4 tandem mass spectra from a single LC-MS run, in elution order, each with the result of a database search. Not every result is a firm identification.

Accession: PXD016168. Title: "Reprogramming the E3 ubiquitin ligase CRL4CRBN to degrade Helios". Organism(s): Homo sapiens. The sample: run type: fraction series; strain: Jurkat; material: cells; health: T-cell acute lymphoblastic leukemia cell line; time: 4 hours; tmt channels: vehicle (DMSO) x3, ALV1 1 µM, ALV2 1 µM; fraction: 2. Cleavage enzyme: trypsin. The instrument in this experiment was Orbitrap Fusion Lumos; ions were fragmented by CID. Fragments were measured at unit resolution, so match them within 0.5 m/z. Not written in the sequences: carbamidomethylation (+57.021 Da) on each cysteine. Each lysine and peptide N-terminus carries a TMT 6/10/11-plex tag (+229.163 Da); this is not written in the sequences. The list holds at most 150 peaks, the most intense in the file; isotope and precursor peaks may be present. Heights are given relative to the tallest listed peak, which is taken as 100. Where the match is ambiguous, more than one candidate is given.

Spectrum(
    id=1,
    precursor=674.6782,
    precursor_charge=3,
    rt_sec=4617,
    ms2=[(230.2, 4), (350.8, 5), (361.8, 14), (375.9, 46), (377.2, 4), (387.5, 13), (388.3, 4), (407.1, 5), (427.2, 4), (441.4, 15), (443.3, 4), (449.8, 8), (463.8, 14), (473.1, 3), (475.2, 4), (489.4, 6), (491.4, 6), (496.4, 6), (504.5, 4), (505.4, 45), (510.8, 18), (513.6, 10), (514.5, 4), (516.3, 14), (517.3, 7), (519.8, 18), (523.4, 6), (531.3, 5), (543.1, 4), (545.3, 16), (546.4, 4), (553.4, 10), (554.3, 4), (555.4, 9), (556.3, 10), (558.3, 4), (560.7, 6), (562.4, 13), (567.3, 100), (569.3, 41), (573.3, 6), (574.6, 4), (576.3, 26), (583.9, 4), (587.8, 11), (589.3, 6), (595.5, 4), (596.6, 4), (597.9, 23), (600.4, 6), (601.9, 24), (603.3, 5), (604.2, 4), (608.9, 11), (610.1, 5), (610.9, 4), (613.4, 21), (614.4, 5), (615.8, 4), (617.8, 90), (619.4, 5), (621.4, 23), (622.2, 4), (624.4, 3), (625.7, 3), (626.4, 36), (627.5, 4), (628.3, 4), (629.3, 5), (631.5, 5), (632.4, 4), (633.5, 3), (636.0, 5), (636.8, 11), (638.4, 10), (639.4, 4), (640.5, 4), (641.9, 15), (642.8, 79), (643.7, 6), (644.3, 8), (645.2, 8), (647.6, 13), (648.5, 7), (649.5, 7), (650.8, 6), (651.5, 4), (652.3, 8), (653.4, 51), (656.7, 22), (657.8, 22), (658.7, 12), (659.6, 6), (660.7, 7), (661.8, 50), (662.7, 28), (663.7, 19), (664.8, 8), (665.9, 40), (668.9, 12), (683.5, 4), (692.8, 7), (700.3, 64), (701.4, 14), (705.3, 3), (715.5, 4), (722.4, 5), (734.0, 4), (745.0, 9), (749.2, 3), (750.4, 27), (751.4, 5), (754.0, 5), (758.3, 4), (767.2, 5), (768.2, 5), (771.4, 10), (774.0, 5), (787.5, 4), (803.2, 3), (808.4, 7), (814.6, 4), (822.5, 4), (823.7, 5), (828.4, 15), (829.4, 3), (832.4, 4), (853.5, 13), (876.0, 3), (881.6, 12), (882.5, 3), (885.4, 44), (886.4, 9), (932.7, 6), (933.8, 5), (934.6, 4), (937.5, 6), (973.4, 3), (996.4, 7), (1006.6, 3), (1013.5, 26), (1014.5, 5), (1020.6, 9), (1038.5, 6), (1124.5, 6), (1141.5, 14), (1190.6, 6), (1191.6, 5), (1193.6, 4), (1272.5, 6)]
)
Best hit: not identified

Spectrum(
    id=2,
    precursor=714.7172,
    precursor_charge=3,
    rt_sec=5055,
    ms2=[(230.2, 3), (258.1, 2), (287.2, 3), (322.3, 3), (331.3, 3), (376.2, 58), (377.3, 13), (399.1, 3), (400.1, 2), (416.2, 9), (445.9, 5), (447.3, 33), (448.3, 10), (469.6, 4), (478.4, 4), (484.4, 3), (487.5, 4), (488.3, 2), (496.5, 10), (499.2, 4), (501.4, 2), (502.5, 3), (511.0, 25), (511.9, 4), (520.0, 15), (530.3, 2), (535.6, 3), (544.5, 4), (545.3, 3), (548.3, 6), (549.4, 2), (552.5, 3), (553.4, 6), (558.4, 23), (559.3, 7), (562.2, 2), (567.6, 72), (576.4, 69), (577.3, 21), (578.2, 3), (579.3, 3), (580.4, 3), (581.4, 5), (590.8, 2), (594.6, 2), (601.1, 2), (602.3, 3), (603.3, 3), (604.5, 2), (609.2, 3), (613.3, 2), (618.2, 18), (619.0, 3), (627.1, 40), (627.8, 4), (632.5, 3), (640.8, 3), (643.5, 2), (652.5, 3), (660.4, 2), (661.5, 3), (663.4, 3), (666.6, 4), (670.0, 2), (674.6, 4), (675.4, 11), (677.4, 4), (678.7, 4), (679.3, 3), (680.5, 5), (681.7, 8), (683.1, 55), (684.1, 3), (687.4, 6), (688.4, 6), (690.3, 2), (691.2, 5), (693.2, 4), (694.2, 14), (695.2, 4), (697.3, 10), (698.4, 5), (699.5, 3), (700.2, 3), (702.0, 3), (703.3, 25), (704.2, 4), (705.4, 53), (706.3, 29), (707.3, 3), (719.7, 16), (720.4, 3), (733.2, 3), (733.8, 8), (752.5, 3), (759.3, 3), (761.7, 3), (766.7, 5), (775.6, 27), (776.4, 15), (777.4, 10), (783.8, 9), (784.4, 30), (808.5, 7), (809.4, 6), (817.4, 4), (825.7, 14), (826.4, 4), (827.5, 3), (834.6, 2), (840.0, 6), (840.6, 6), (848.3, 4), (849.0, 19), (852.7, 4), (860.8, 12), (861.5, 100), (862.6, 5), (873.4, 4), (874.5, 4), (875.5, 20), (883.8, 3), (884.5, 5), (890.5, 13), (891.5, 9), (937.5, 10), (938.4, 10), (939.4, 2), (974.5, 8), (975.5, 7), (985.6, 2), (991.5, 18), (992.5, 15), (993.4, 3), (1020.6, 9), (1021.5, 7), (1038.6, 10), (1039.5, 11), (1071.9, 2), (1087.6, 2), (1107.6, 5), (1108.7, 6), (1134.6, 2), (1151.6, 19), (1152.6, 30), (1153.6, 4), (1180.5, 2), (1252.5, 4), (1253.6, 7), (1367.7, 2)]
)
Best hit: TFTTQETITNAET[Formyl]AK (90%)
Modified residues: formylation on T13
Source protein: Glucose-6-phosphate isomerase (GPI, P06744)
Ion assignments: b8-H2O++ = 567.6, y3 or b8++ = 576.4, y1 = 376.2, y4 = 705.4, b9++ = 627.1, y2 = 447.3, b12++ = 784.4, y4 M+1 = 706.3, b7-H2O++ = 511.0, y3-H2O = 558.4, b8 = 1151.6, y7 = 991.5, b11++ = 719.7, y5 = 776.4, b7++ = 520.0, y1 M+1 = 377.3, y6 = 890.5, b7 = 1038.6, y7++ = 496.5, y2 M+1 = 448.3, y5 M+1 = 777.4, b6 = 937.5, y6 M+1 = 891.5, y7-NH3 = 974.5, b5 = 808.5, y4-H2O = 687.4, b3 = 579.3

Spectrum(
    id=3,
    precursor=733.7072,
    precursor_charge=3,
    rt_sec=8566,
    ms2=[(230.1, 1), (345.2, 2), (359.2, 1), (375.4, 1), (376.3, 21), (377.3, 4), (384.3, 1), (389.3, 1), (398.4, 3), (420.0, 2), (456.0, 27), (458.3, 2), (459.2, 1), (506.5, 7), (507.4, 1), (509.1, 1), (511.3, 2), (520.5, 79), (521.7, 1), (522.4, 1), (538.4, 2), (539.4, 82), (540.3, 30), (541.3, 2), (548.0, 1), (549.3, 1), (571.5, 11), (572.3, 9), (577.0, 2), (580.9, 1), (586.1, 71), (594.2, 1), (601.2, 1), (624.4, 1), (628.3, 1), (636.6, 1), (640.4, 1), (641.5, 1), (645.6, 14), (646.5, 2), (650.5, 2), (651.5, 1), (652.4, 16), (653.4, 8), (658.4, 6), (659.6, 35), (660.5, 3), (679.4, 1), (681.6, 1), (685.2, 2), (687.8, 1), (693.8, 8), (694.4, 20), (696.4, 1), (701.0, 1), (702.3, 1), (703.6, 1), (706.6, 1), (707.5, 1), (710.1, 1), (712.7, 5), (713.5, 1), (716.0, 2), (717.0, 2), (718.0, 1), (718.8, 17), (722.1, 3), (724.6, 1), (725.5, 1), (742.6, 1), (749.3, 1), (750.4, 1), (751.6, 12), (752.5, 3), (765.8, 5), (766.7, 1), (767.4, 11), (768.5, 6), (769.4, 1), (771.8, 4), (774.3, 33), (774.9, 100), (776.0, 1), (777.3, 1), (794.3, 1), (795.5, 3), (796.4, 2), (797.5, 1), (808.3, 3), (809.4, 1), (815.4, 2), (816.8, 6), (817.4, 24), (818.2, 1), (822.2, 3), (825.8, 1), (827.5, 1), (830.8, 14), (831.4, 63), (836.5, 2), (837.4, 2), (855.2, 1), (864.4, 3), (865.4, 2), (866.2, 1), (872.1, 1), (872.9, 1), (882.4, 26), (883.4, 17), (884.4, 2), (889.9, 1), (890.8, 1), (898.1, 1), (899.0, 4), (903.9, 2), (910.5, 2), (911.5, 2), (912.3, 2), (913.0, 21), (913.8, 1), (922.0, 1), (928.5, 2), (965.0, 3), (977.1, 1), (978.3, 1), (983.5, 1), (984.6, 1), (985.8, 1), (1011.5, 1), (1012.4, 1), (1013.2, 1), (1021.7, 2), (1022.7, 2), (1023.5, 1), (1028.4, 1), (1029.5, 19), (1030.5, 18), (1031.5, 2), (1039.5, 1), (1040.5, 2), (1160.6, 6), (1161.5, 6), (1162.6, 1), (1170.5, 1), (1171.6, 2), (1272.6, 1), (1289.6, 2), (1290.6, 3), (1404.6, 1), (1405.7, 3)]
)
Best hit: DLISHDEMFS[Formyl]DIYK (90%)
Modified residues: formylation on S10
Source protein: Translationally-controlled tumor protein (TPT1, P13693)
Ion assignments: y2 = 539.4, b7++ = 520.5, b8++ = 586.1, b9++ = 659.6, b11++ = 774.3, y2 M+1 = 540.3, b6++ = 456.0, y5 = 882.4, y1 = 376.3, y6 = 1029.5, y5 M+1 = 883.4, y3 = 652.4, b12++ = 830.8, y8++ = 645.6, y4 = 767.4, b3 = 571.5, y9-H2O++ = 693.8, y3 M+1 = 653.4, y4 M+1 = 768.5, b4 = 658.4, y7 = 1160.6, y1 M+1 = 377.3, b5++ = 398.4, y5-H2O = 864.4, b5 = 795.5, b1 = 345.2, b6 = 910.5, y8 = 1289.6, b9-H2O++ = 650.5

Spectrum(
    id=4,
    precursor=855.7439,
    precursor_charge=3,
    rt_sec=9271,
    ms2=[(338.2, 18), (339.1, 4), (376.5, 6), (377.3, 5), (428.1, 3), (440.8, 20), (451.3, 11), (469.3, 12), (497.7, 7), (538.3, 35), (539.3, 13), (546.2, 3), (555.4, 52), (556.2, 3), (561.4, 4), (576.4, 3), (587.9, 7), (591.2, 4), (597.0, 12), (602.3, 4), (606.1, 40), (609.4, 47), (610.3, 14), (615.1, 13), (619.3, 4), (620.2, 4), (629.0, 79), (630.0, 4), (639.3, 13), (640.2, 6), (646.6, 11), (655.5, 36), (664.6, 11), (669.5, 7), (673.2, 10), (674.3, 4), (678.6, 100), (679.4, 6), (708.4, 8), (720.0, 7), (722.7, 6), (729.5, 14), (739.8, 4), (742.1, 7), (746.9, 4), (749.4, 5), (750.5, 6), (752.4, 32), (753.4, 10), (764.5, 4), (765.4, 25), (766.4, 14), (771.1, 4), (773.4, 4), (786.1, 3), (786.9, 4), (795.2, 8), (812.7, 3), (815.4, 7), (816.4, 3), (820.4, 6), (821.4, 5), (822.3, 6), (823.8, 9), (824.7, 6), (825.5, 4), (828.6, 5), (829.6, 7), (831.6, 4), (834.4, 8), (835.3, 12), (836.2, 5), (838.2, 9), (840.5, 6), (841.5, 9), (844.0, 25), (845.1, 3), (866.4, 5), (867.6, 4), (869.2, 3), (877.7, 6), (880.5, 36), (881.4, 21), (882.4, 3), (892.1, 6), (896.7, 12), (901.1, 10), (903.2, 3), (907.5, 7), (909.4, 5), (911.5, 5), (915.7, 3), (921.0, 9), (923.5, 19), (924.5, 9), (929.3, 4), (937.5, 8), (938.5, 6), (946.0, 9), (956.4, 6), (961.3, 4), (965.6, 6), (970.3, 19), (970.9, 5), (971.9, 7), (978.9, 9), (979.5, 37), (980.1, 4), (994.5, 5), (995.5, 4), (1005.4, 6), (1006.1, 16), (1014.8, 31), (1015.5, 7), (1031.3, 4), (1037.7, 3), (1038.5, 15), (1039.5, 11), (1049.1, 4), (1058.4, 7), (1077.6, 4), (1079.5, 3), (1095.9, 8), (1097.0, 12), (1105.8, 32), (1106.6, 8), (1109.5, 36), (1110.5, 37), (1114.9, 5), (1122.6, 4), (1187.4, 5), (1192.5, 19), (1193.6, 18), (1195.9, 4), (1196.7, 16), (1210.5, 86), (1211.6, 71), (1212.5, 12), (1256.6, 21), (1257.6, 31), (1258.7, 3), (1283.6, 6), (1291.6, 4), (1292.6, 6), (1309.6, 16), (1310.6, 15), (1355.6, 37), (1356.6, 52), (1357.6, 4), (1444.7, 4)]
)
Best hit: DFM[Oxidation]IQGGDFVN[Deamidated]GDGTGVASIYR (75%)
Ion assignments: y12 = 1210.5, y12 M+1 = 1211.6, b8++ = 555.4, y5 = 609.4, y12++ = 606.1, b10 = 1355.6, b5 = 880.5, b8 = 1109.5, y13++ = 655.5, y4 = 538.3, b4 = 752.4, b18++ = 1014.8, y7 = 765.4, b9 = 1256.6, b5 M+1 = 881.4, b5++ = 440.8, y9 = 923.5, y12-H2O = 1192.5, y2 = 338.2, y13 = 1309.6, y10 = 1038.5, y13 M+1 = 1310.6, y7 M+1 = 766.4, y5 M+1 = 610.3, y4 M+1 = 539.3, b3 = 639.3, b6++ = 469.3, y3 = 451.3, y10 M+1 = 1039.5, b4 M+1 = 753.4, b15++ = 901.1, b17++ = 978.9, b14-H2O++ = 841.5, y9 M+1 = 924.5, y17-H2O++ = 834.4, b6 = 937.5, y6 = 708.4, y18++ = 907.5, b3 M+1 = 640.2, b6 M+1 = 938.5, b7 = 994.5, y8 = 866.4, b7 M+1 = 995.5